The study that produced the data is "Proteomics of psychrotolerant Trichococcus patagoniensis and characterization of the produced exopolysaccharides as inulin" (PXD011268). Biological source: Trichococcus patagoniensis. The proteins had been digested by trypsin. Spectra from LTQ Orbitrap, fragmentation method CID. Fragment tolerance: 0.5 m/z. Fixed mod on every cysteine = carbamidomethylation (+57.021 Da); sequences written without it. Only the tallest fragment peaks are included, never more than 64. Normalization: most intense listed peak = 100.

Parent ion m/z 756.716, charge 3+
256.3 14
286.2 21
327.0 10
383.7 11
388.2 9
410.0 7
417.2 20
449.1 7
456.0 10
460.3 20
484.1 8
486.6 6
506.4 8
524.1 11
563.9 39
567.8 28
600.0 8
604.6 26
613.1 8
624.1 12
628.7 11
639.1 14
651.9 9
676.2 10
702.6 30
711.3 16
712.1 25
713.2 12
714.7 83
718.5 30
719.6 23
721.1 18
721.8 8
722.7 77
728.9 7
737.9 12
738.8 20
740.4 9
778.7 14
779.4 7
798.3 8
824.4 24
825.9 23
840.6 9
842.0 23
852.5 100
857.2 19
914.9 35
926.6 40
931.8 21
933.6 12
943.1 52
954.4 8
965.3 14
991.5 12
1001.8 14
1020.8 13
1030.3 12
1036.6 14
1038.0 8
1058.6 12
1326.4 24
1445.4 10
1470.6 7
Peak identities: 417.2 y3 +NQR | 711.3 y5 +FF | 824.4 y6 +I | 1470.6 y12 | 857.2 y14(2+) +EN | 914.9 y15(2+) +D | 798.3 b8 | 722.7 b14(2+) | 779.4 b15(2+) +I | 852.5 b16(2+) +F | 926.6 b17(2+) +F
Possible identities: {"LIAAADENPETTFAIFFNQR": "90%"}
PTMs: none | Share of listed intensity explained: 29% | Bonds covered: 7 of 19 | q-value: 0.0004 | Protein: Putative dehydrogenase (C8U37_10373, A0A2T5IPD7) | Location: 114-133 | Residues whose order the peaks leave open: L1-A5, E7-N8, P9-A14, N18-R20